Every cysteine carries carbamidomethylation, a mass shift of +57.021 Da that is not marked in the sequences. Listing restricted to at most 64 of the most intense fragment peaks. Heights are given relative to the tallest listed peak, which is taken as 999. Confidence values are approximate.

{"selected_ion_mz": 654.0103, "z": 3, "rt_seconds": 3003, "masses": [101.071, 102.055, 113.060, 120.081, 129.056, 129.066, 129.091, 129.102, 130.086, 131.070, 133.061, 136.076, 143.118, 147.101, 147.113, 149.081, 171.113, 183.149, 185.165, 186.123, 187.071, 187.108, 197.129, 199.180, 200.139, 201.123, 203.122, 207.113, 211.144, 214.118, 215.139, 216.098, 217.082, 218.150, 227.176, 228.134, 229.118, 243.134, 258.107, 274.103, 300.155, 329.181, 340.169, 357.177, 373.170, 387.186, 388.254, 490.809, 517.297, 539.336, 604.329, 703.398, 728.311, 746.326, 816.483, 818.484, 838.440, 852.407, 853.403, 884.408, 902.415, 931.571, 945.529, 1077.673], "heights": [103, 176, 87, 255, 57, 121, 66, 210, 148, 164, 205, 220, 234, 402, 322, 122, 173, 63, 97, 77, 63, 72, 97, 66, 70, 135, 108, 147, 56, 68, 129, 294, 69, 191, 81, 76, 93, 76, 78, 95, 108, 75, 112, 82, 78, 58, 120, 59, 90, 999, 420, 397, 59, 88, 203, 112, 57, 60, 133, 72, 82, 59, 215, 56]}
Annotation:
y1 +K: 147.113
y2 +A: 218.150
y4 +GI: 388.254
y5 +E: 517.297
y6 +S: 604.329
y7 +V: 703.398
y8 +I: 816.483
y9 +E: 945.529
b2 +TN: 216.098
b3 +I: 329.181
b7: 746.326
b9 +VG: 902.415
y1-H2O: 129.102
y1-NH3: 130.086
y2-H2O: 200.139
y2-NH3: 201.123
b9-H2O: 884.408
internal SEG: 274.103
internal GIE: 300.155
internal VSEG: 373.170
internal SEGI: 387.186
immonium E: 102.055
Matches: {"TNINDTSVGIEIVSEGIAK": "99%"}
Modified residues: none
Chemical formula: C83H142N22O32
Mass error: -3.6 ppm
Explained intensity: 40%
Bonds covered: 12 of 18
Measured neutral mass: 1959.009 Da
Order not fixed by the main ion series: T1-N2, N4-S7, V8-G9, G16-I17

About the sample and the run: Proteins were proteolysed with trypsin. MS/MS on Q Exactive HF, fragmentation by HCD.